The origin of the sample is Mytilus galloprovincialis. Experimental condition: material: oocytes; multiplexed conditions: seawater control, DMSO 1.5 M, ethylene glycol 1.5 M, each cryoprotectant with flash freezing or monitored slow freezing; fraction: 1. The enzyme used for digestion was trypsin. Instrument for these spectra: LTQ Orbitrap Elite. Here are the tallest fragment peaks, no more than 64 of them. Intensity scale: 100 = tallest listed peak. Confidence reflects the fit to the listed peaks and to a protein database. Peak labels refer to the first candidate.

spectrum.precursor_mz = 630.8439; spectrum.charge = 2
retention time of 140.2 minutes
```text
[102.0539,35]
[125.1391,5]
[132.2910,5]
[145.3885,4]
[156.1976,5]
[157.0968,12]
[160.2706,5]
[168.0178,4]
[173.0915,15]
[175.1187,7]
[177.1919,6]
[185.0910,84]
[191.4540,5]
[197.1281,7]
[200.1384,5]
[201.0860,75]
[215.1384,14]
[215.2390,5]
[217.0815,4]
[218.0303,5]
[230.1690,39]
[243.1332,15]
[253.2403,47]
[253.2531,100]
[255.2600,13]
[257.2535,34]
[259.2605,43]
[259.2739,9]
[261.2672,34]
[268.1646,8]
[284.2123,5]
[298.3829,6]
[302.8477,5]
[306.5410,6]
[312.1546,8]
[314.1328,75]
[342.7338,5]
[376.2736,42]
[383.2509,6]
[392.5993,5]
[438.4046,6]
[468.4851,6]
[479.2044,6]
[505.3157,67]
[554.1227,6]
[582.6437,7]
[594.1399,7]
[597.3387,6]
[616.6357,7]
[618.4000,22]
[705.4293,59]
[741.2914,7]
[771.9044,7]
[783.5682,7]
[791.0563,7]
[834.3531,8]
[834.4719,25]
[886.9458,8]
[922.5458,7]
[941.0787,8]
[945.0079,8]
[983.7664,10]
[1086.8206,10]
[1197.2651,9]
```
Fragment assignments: 376.2736 (y1) | 505.3157 (y2) | 618.4000 (y3) | 705.4293 (y4) | 834.4719 (y5) | 185.0910 (b2) | 314.1328 (b3) | 157.0968 (a2) | 102.0539 (imm(E)) | 230.1690 (tag ion)
Leading candidate: [Acetyl]-AAELESLEK[TMT6plex] (very high)
Modifications: acetylation on the N-terminus and a TMT 6/10/11-plex tag on K9; Mass error: -6.3 ppm; Explained intensity: 41%; Cleavages seen: 7 of 8; Source protein: Beta-ureidopropionase (MGAL_10B050372, A0A8B6FXF8); Residues: 2-10; Organism: Mytilus galloprovincialis; Measured neutral mass: 1259.673 Da